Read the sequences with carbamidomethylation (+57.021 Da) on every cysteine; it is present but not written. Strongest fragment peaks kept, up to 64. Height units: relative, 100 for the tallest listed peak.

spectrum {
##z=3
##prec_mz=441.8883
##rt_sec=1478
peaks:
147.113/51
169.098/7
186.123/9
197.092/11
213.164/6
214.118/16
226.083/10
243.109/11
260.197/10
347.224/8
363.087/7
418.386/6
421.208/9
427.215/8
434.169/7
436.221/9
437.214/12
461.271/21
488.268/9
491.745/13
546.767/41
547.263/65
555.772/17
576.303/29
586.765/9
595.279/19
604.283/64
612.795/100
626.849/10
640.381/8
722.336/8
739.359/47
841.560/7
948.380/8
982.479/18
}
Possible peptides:
#1 VNQDKYDNSLK (99%)
Mods: none | Calculated monoisotopic mass: 1322.6466 Da | Precursor error: -2.7 ppm | Intensity explained: 78% | Backbone bonds with an ion: 9 of 10 | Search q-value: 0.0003 | Precursor neutral mass: 1322.643 Da | Stretches of unproven order: D4-K5
Ions assigned:
y1: 147.113
a2: 186.123
b2-NH3: 197.092
b2: 214.118
int. NQ: 243.109
y2: 260.197
y3: 347.224
y4: 461.271
y8²⁺: 491.745
y9-H2O²⁺: 546.767
y9-NH3²⁺: 547.263
y9²⁺: 555.772
y5: 576.303
y10-NH3²⁺: 604.283
y10²⁺: 612.795
y6-NH3: 722.336
y6: 739.359
y8: 982.479

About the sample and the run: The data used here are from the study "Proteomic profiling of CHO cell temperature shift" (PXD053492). The sample is from Cricetulus griseus. Experimental condition: strain: CHO-K1 (monoclonal antibody producing); material: cells; medium: SFM-II; treatment: temperature shift to 31 °C. Protease used: trypsin. MS instrument: Orbitrap Eclipse | fragmentation: HCD.